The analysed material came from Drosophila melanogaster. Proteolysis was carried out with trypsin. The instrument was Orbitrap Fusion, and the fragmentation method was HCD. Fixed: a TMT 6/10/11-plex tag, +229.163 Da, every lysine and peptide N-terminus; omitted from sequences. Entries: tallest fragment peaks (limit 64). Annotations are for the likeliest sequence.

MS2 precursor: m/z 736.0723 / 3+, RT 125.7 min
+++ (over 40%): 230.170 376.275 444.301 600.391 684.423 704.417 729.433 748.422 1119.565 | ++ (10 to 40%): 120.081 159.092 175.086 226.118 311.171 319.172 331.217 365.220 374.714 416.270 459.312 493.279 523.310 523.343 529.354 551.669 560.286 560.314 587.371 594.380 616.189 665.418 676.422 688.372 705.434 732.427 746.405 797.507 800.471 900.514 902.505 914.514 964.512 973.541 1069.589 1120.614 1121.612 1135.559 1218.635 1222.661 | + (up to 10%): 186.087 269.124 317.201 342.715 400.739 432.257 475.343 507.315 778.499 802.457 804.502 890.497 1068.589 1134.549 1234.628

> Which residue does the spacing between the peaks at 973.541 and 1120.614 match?
The distance between the peaks is 147.073, which fits the residue mass of phenylalanine (F), 147.068.

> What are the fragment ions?
y3 +GSR (319.172), y4 +L (432.257), y5 +Q (560.314), y6 +Q (688.372), y8 +TL (902.505), y9 +A (973.541), y10 +F (1120.614), b1 +S (317.201), b2 +V (416.270), b3 +L (529.354), b4 +A (600.391), b5 +E (729.433), b6 +A (800.471), b7 +N (914.514), b9-18 (1068.589), imm(F) (120.081), intact tag (230.170), b9-18 isotope (1069.589), y10 isotope (1121.612)

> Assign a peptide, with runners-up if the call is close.
SVLAEANATFATLQQLGSR
Reliability: 99%
Competing matches: none close